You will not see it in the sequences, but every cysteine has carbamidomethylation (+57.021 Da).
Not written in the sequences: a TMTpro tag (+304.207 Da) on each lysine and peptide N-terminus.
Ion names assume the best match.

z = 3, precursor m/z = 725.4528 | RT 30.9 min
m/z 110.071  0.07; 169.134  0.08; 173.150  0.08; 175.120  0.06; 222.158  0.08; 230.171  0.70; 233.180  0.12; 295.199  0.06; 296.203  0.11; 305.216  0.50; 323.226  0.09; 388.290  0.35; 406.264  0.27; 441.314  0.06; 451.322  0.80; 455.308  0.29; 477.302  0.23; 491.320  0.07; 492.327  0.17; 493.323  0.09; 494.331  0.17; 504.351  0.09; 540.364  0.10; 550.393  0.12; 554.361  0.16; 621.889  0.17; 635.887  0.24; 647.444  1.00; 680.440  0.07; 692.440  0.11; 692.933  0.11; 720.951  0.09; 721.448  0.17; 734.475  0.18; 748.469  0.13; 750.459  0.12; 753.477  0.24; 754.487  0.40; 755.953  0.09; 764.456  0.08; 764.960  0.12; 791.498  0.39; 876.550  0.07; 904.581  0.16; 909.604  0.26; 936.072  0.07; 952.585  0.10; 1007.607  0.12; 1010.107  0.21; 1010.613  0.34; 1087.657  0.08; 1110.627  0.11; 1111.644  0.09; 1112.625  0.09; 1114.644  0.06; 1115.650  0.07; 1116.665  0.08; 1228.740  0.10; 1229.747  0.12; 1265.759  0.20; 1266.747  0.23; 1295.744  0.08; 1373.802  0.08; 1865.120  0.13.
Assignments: 451.32 (y1), 550.39 (y2), 647.44 (y3), 734.48 (y4), 791.50 (y5), 904.58 (y6), 1265.76 (y9), 406.26 (b1), 477.30 (b2), 909.60 (b3), 455.31 (b3++), 554.36 (b5++), 635.89 (b6++), 692.44 (b7++), 720.95 (b8++), 764.46 (b9++), 876.55 (y11-NH3++), 755.95 (b9-NH3++), 504.35 (AK internal), 305.22 (cleaved tag), 764.96 (b9++ M+1)
Likeliest peptide: TAKPTYLGSPVK [confident]
PTMs: only the fixed ones
Theoretical neutral mass: 2173.3292 Da
Matched intensity: 48%
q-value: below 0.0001
Taxon: Mus musculus
Measured neutral mass: 2173.337 Da
Residues the ladder does not order: P4-T5

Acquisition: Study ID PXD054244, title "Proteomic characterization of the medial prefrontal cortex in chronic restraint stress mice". The biological material was derived from Mus musculus. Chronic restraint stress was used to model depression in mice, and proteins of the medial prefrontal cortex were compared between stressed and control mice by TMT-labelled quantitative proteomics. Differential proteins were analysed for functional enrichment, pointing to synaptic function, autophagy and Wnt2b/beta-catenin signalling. Experimental condition: material: medial prefrontal cortex. Enzyme used for proteolysis: trypsin. Instrument | Orbitrap Fusion Lumos.